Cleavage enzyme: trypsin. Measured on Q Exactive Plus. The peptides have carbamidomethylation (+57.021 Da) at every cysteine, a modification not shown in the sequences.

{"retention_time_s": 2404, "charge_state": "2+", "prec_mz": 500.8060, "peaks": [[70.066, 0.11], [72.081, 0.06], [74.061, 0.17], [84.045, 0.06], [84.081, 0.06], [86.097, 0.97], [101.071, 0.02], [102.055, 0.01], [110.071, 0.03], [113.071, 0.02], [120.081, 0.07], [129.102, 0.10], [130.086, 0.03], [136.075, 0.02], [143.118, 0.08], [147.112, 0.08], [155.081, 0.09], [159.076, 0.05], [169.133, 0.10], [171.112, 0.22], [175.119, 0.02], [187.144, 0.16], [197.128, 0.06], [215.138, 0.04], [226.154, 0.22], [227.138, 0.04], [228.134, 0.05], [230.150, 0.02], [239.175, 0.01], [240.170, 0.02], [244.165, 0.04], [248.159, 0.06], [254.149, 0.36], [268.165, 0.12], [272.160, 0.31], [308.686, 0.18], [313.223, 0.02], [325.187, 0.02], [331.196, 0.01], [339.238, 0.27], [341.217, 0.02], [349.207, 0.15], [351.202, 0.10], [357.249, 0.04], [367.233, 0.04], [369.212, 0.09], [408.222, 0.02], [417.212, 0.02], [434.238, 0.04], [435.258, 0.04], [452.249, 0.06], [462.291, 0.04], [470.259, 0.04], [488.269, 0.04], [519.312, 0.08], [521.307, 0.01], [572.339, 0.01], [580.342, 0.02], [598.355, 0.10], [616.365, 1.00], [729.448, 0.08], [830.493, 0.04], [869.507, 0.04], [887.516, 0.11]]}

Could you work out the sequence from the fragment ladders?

From precursor m/z 500.8060 and charge 2+, the neutral mass comes to 999.597 Da.

Reading the y ions from the C-terminus, with water plus a proton (19.018) as the start:
y1 147.112: +128.094 = K
y2 248.159: +101.047 = T
y3 349.207: +101.048 = T
y4 462.291: +113.084 = L/I
y5 519.312: +57.021 = G
y6 616.365: +97.053 = P
y7 729.448: +113.083 = L/I
y8 830.493: +101.045 = T
y9 887.516: +57.023 = G
Interval from the last y ion to the full peptide (MH+): 113.09 = L/I

Reading the b ions from the N-terminus, with a proton (1.007) as the start:
b2 171.112: +170.105 = possibly A + V, or G + L/I (order not shown)
b3 272.160: +101.048 = T

LGTLPGLTTK, calculated mass 999.596 Da, is the peptide that was matched. The steps do not tell L from I, so the letters chosen there are not shown by the ladders.

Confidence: 0.99
Ions assigned: 70.066 [imm. P] | 74.061 [imm. T] | 84.081 [imm. K-17] | 86.097 [imm. L/I] | 129.102 [y1-18] | 130.086 [y1-17] | 143.118 [a2] | 147.112 [y1] | 155.081 [int PG] | 159.076 [int GT] | 171.112 [b2] | 187.144 [int TL-28] | 197.128 [int TL-18] | 215.138 [int TL] | 230.150 [y2-18] | 244.165 [a3] | 248.159 [y2] | 254.149 [b3-18] | 268.165 [int LPG] | 272.160 [b3] | 308.686 [y6^2] | 331.196 [y3-18] | 349.207 [y3] | 367.233 [b4-18] | 369.212 [int GTLP] | 435.258 [y9-18^2] | 462.291 [y4] | 470.259 [int PGLTT] | 519.312 [y5] | 521.307 [b6-18] | 598.355 [y6-18] | 616.365 [y6] | 729.448 [y7] | 830.493 [y8] | 869.507 [y9-18] | 887.516 [y9]